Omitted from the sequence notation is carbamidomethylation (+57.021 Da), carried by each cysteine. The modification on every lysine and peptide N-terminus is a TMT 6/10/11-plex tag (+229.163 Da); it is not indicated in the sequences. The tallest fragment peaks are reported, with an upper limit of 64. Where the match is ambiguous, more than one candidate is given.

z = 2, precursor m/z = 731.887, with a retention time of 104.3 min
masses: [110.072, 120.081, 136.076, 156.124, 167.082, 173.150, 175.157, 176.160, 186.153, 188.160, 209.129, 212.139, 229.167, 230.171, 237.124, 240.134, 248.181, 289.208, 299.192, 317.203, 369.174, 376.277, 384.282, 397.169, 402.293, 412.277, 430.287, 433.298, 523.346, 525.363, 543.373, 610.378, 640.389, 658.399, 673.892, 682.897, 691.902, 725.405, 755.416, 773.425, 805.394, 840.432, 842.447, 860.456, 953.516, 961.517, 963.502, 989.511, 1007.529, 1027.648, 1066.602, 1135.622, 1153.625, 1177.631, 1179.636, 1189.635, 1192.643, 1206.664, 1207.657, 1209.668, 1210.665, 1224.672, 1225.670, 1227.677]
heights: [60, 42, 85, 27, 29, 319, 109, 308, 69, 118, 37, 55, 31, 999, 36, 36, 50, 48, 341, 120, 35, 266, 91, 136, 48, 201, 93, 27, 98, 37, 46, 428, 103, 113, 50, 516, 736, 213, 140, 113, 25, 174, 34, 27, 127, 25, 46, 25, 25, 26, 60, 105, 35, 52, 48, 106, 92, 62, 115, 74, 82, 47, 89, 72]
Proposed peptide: S[Phospho]ILDDSFK
Match confidence: 99%
Modifications: phosphorylation on S1 | Molecular formula: C57[13C]8H106N11[15N]2O22P | Backbone bonds with an ion: 7 of 7 | From protein: Hephaestin (Heph, Q9Z0Z4) | Species: Mus musculus | Observed mass: 1461.759 Da
Fragment matches: 120.08 is immonium F; 230.17 is tag ion; 369.17 is a1; 376.28 is y1; 397.17 is b1; 412.28 is b2-H3PO4; 523.35 is y2; 525.36 is b3-H3PO4; 610.38 is y3; 640.39 is b4-H3PO4; 682.90 is prec-H3PO4^2; 725.41 is y4; 755.42 is b5-H3PO4; 840.43 is y5; 842.45 is b6-H3PO4; 953.52 is y6; 989.51 is b7-H3PO4; 1066.60 is y7

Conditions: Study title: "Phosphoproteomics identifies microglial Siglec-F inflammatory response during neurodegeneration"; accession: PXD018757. The sample originates from Mus musculus. The enzyme used for digestion was trypsin. Acquired with HCD fragmentation.